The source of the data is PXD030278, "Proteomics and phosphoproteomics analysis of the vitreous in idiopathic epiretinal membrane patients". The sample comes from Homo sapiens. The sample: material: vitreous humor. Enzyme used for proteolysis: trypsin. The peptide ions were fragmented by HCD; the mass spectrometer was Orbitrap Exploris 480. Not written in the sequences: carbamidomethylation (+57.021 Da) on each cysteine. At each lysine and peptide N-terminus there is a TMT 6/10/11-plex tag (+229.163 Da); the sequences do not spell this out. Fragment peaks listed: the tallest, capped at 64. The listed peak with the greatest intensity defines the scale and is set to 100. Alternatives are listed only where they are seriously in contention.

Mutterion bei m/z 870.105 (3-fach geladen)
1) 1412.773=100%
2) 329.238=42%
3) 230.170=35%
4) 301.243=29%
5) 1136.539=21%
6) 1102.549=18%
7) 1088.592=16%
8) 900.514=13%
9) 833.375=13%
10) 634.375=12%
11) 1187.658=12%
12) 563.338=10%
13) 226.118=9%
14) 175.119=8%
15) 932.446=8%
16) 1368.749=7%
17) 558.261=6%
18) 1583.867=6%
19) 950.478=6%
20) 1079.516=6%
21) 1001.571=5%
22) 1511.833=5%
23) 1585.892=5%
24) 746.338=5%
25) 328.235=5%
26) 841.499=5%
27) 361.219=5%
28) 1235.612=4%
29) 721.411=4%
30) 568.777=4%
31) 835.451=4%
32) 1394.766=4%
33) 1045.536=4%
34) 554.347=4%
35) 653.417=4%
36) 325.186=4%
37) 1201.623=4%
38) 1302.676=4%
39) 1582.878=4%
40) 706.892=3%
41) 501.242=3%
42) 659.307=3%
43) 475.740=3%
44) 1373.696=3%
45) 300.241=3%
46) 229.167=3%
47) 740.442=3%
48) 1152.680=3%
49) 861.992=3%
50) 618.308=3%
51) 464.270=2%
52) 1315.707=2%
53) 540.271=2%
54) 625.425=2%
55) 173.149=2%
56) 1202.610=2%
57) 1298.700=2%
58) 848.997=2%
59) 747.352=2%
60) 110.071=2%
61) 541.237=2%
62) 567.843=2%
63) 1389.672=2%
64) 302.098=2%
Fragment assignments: 175.119 y1 | 230.170 intact tag | 302.098 internal DEG | 464.270 b2 | 501.242 y5 | 541.237 y6-NH3 | 558.261 y6 | 563.338 b3 | 634.375 b4 | 659.307 y7 | 721.411 b5 | 746.338 y8 | 833.375 y9 | 835.451 b6 | 932.446 y10 | 950.478 b7 | 1045.536 y11 | 1079.516 b8 | 1102.549 y12 | 1136.539 b9 | 1201.623 y13 | 1235.612 b10 | 1302.676 y14 | 1373.696 y15 | 1389.672 b12-H2O
Top candidate: SFVASNDEGVATVGLVSSTGPGGDR
Probability: 99%
PTMs: only the fixed ones
Molecular formula: C107[13C]4H179N30[15N]O41
Theoretical neutral mass: 2607.2979 Da
Cleavages seen: 20 of 24
Measured neutral mass: 2607.293 Da